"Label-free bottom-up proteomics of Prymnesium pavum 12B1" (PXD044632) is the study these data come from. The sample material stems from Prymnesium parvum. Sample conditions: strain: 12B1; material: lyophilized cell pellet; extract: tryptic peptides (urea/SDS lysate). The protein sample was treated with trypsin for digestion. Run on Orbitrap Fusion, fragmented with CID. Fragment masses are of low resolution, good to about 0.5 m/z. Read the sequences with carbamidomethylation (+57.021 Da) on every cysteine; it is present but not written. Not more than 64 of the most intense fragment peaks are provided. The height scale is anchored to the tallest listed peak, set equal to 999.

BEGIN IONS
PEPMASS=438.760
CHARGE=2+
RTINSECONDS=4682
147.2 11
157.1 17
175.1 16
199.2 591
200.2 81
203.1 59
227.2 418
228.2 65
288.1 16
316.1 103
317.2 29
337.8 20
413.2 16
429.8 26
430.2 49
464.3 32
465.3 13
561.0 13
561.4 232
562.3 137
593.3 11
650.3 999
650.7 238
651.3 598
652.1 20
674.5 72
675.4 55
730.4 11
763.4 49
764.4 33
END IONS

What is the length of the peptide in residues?
8 residues long.

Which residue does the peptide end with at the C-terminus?
Lysine (K)

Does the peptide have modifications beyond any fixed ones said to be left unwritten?
Nope.

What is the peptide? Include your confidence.
LIGEFGLK
Certainty: firm
Next best: none found

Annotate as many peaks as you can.
650.3,y6
199.2,a2
227.2,b2
763.4,y7
464.3,y4
429.8,precursor-18^2
413.2,b4
465.3,y4 iso1
730.4,b7
147.2,y1